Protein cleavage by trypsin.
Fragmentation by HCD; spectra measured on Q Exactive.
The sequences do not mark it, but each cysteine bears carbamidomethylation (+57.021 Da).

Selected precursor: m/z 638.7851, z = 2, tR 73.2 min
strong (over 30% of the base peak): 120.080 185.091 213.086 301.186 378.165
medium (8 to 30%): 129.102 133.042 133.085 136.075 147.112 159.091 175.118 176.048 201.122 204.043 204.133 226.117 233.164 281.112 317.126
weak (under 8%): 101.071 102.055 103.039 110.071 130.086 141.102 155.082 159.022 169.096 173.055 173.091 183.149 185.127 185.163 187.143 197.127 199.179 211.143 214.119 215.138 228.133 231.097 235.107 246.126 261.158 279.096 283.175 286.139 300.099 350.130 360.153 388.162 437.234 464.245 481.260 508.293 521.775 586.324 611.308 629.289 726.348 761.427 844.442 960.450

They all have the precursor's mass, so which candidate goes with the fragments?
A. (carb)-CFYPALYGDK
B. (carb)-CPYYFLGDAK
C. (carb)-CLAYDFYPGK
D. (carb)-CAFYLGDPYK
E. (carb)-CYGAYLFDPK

(C)
b and y ions matched in the spectrum: 2 for A, 2 for B, 10 for C, 2 for D and 2 for E.

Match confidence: 0.90
Peak assignments:
120.080 → imm F
129.102 → y1-18
130.086 → y1-17
133.042 → imm C(cam)
136.075 → imm Y
147.112 → y1
176.048 → a1
204.043 → b1
204.133 → y2
283.175 → y3-18
301.186 → y3
317.126 → b2
350.130 → internal AYD
388.162 → b3
464.245 → y4
611.308 → y5
726.348 → y6
960.450 → y8